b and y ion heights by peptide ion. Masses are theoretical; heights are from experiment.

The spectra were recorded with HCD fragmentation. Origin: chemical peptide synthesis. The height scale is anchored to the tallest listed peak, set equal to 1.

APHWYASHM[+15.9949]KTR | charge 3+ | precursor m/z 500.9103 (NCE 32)
169.0972(0.33) b2
175.1190(0.55) y1
276.1666(0.12) y2
306.1561(0.22) b3
344.6816(0.18) y5++
404.2616(0.25) y3
423.7162(0.10) y7++
505.2478(0.55) y8++
551.2970(0.27) y4
598.2875(1.00) y9++
666.8170(0.42) y10++
715.3433(0.12) y11++
846.4250(0.28) y7
1009.4884(0.11) y8

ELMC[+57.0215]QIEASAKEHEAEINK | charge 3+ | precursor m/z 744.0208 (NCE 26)
147.1128(0.07) y1
243.1339(0.38) b2
261.1557(0.07) y2
374.1744(0.08) b3
374.2398(0.03) y3
534.2051(0.02) b4
549.2829(0.02) y9++
574.3195(0.07) y5
628.3175(0.12) y11++
662.2637(0.03) b5
663.8361(0.18) y12++
703.3621(0.06) y6
728.3574(0.58) y13++
784.8994(0.56) y14++
840.4210(0.24) y7
848.9286(0.52) y15++
928.9440(1.00) y16++
969.4636(0.03) y8
985.4533(0.02) b17++
994.4642(0.92) y17++

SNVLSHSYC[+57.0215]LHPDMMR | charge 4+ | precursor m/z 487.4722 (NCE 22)
202.0822(0.36) b2
301.1506(0.04) b3
325.1435(0.06) y5++
437.1999(0.05) y3
482.8740(0.11) y11+++
511.8847(0.80) y12+++
530.2303(0.04) y8++
549.5794(0.81) y13+++
582.6022(1.00) y14+++
620.6165(0.13) y15+++
649.2796(0.10) y5
655.2780(0.12) y10++
767.3234(0.06) y12++
1446.6075(0.02) y11

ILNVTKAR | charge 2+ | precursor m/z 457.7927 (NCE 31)
175.1190(0.30) y1
227.1754(0.22) b2
341.2183(0.29) b3
344.7086(0.14) y6++
401.2507(0.23) y7++
475.2987(0.34) y4
574.3671(0.23) y5
688.4100(1.00) y6
801.4941(0.15) y7

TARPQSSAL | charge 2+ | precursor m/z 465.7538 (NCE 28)
132.1019(0.56) y1
173.0921(0.06) b2
203.1390(0.48) y2
277.6559(0.10) b5++
290.1711(0.04) y3
321.1719(0.04) b6++
329.1932(0.18) b3
364.6879(0.12) b7++
377.2031(0.09) y4
400.2065(0.16) b8++
554.3045(0.21) b5
602.3144(0.07) y6
641.3365(0.19) b6
728.3686(0.70) b7
758.4155(0.11) y7
799.4057(1.00) b8
829.4526(0.04) y8

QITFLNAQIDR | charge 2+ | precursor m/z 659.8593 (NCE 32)
175.1190(0.25) y1
242.1499(0.18) b2
290.1459(0.07) y2
343.1976(0.08) b3
403.2299(0.07) y3
415.2299(0.01) y7++
488.7642(0.01) y8++
490.2660(0.01) b4
531.2885(0.12) y4
602.3256(0.24) y5
716.3686(0.72) y6
788.4301(0.01) b7
829.4526(0.50) y7
976.5211(0.34) y8
1077.5687(1.00) y9
1190.6528(0.03) y10

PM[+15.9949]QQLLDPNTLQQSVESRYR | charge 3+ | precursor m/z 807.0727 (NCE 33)
175.1190(0.05) y1
245.0954(0.18) b2
291.1613(0.02) y4++
338.1823(0.01) y2
373.1540(0.06) b3
448.7329(0.01) y7++
501.2126(0.04) b4
512.7621(0.01) y8++
576.7914(0.01) y9++
581.3154(0.04) y4
614.2966(0.02) b5
633.3335(0.01) y10++
683.8573(0.01) y11++
710.3580(0.01) y5
727.3807(0.01) b6
740.8788(0.01) y12++
789.4052(1.00) y13++
809.4265(0.01) y6
842.4077(0.02) b7
846.9186(0.06) y14++
896.4584(0.01) y7
903.4607(0.09) y15++
960.0027(0.07) y16++
1024.0320(0.03) y17++
1024.5171(0.06) y8
1088.0613(0.04) y18++
1152.5756(0.01) y9
1577.8031(0.01) y13

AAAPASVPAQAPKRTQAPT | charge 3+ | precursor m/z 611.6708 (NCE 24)
143.0815(0.22) b2
214.1186(0.17) b3
217.1183(0.02) y2
311.1714(0.02) b4
337.1850(0.03) y6++
382.2085(0.02) b5
449.7589(0.01) y8++
469.2405(0.01) b6
485.2774(0.01) y9++
568.3090(0.01) b7
633.3517(0.36) y12++
682.8859(0.10) y13++
726.4019(0.35) y14++
761.9205(0.29) y15++
801.4577(0.01) y7
810.4468(1.00) y16++
845.9654(0.11) y17++
881.4839(0.01) y18++
898.5105(0.02) y8
969.5476(0.01) y9
1265.6960(0.03) y12